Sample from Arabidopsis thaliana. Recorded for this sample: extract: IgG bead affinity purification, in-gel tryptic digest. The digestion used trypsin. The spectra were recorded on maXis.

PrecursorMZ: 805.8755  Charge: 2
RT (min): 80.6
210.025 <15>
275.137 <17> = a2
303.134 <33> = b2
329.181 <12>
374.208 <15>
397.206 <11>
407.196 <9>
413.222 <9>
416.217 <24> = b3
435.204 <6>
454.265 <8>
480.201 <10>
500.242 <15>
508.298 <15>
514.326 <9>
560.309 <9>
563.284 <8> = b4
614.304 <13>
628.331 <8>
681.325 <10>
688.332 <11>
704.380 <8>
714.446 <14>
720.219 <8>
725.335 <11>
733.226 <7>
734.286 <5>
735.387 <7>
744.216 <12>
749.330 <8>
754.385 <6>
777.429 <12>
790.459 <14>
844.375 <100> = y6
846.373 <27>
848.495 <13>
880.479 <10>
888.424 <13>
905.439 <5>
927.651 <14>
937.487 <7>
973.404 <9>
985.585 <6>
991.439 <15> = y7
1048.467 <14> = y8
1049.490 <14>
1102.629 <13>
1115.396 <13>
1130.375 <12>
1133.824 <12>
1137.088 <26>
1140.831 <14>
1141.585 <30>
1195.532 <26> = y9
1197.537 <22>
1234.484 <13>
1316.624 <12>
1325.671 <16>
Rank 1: (+26.02)-EFIFGFPPC(+57.02)WER
Reliability: low